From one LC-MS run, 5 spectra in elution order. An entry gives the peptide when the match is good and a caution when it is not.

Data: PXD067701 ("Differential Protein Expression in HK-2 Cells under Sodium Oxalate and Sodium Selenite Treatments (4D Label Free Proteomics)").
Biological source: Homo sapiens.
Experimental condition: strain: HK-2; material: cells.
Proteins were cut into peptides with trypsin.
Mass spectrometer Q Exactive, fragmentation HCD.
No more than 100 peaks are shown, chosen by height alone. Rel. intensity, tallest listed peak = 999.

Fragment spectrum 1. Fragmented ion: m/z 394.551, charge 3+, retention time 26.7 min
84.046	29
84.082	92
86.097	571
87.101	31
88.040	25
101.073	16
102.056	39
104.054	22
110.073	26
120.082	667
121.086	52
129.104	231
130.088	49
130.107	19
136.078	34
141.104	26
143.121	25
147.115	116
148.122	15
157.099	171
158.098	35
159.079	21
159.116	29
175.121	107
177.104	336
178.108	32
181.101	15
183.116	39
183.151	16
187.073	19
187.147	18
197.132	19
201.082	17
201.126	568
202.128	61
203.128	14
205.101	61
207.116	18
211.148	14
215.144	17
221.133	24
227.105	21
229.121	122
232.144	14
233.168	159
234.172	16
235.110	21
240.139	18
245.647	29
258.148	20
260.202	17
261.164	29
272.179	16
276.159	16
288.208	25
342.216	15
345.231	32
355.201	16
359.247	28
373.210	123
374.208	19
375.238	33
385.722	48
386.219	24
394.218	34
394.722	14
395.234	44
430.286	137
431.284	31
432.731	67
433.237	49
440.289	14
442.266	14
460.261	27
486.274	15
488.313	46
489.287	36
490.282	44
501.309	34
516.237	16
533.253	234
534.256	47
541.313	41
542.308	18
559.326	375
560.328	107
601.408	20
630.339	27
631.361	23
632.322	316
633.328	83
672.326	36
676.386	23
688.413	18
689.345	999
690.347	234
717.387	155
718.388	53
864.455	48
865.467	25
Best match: GFLFSEKPEK [0.99]
PTMs: none
Molecular formula: C56H84N12O16
Matched intensity: 36%
Protein match: DNA-dependent protein kinase catalytic subunit (PRKDC, P78527)
Neutral mass: 1180.631 Da
Identified fragments:
84.046 → imm(E-H2O)
84.082 → imm(K-NH3)
86.097 → imm(L/I)
87.101 → imm(L/I) iso1
102.056 → imm(E)
120.082 → imm(F)
121.086 → imm(F) iso1
129.104 → y1-H2O
130.088 → y1-NH3
130.107 → y1-H2O iso1
147.115 → y1
177.104 → a2
178.108 → a2 iso1
205.101 → b2
258.148 → y2-H2O
276.159 → y2
355.201 → y3-H2O
373.210 → y3
432.731 → y7^2
433.237 → y7^2 iso1
501.309 → y4
717.387 → y6
718.388 → y6 iso1
864.455 → y7

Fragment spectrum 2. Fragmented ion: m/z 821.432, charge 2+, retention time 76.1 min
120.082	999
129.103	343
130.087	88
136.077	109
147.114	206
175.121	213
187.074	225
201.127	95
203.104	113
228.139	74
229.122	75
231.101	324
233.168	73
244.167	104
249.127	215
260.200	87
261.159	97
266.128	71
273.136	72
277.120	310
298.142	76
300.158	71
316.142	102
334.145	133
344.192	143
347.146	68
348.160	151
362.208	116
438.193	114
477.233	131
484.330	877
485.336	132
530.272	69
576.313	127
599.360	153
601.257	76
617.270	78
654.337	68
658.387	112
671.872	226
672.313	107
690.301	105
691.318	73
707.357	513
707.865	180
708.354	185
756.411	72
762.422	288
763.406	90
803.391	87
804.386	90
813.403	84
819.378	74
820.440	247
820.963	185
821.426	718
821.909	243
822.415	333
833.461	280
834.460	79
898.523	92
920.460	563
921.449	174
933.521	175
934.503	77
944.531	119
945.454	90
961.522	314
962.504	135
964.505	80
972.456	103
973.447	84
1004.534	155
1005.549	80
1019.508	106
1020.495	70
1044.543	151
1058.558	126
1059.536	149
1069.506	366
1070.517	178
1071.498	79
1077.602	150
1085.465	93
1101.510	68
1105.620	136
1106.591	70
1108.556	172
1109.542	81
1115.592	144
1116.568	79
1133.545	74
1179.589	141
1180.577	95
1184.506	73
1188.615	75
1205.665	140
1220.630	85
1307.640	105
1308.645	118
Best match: LFTFNVPGSGNTYPK [0.75]
Neutral mass: 1640.849 Da
Identified fragments:
120.082 → imm(F)
129.103 → y1-H2O
130.087 → y1-NH3
136.077 → imm(Y)
147.114 → y1
233.168 → a2
244.167 → y2
261.159 → b2
344.192 → b3-H2O
362.208 → b3
920.460 → y9
1019.508 → y10
1020.495 → b10
1116.568 → b11-H2O
1133.545 → y11

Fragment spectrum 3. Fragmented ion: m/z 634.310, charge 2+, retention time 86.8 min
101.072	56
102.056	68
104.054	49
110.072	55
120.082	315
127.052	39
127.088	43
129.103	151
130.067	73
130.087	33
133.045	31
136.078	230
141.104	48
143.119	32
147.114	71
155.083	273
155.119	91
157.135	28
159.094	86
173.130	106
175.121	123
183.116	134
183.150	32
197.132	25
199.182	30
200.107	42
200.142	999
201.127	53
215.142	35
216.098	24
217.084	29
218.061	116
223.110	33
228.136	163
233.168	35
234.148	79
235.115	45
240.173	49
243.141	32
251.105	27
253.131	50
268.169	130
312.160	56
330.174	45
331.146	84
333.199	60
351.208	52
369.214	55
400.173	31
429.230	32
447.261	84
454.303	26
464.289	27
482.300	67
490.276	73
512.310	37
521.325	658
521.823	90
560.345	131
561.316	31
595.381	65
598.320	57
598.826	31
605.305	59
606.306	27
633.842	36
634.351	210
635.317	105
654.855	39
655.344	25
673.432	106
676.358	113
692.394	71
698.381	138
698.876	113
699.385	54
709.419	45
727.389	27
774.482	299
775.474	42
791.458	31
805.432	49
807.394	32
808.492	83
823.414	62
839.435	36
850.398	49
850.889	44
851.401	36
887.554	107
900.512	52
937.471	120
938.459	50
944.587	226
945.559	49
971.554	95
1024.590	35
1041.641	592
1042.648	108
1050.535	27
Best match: C[Carbamidomethyl]GLNFADLMAR [0.65]
Neutral mass: 1266.605 Da
Identified fragments:
104.054 → imm(M)
120.082 → imm(F)
133.045 → a1
175.121 → y1
218.061 → b2
331.146 → b3
490.276 → y4
605.305 → y5
606.306 → y5 iso1
676.358 → y6
823.414 → y7
937.471 → y8
1050.535 → y9

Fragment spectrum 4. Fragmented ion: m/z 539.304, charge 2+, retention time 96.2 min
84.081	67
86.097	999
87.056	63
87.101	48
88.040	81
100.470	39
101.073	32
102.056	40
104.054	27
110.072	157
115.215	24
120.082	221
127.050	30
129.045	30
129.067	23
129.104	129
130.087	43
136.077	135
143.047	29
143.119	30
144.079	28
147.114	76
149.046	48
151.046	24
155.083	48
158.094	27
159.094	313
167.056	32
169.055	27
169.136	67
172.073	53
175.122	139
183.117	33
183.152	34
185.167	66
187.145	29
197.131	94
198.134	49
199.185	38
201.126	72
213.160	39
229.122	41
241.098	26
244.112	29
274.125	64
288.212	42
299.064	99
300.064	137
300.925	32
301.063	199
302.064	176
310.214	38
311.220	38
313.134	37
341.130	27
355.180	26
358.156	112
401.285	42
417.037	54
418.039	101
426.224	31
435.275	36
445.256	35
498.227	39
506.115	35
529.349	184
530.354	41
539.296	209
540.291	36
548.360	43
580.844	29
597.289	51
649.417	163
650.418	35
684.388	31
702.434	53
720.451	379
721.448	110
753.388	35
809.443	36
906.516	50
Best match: NGWATLFLR [0.98]
PTMs: none
Molecular formula: C51H76N14O12
Matched intensity: 43%
Protein match: Integrin alpha-3 (ITGA3, P26006)
Neutral mass: 1076.593 Da
Identified fragments:
86.097 → imm(L/I)
87.056 → a1
87.101 → imm(L/I) iso1
120.082 → imm(F)
144.079 → a2
158.094 → y1-NH3
159.094 → imm(W)
172.073 → b2
175.122 → y1
244.112 → internal GW
341.130 → b3-NH3
358.156 → b3
435.275 → y3
445.256 → y7-NH3^2
548.360 → y4
649.417 → y5
650.418 → y5 iso1
702.434 → y6-H2O
720.451 → y6
906.516 → y7

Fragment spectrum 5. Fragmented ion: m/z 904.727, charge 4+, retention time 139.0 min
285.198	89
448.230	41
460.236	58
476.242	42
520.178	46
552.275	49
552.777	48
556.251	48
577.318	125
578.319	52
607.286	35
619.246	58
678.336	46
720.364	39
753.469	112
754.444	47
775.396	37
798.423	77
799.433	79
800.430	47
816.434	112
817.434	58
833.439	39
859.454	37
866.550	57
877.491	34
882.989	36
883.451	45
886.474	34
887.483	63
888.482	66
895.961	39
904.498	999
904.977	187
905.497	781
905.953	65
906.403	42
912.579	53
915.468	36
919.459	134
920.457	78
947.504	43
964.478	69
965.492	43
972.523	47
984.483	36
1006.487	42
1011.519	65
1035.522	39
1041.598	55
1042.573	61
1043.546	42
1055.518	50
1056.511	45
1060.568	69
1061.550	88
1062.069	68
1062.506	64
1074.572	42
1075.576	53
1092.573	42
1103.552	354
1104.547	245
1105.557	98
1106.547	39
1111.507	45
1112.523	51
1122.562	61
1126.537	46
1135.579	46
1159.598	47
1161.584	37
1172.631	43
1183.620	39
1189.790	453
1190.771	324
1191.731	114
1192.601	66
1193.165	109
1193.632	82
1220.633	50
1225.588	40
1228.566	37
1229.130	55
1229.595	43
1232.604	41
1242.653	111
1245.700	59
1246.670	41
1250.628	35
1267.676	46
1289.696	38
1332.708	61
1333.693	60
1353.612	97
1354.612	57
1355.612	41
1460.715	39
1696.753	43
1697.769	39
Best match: LK[Carbamyl]PAFIKPYGTVTAANSSFLTDGASAMLIMAEEK [0.30]
Neutral mass: 3614.879 Da
Identified fragments:
285.198 → b2
476.242 → y4
607.286 → y5
720.364 → y6
816.434 → y7-NH3
817.434 → y7-NH3 iso1
833.439 → y7
964.478 → y8
1035.522 → y9
1075.576 → b20^2
1122.562 → y10
1183.620 → b22^2
1229.595 → y24^2
1232.604 → y12-H2O
1250.628 → y12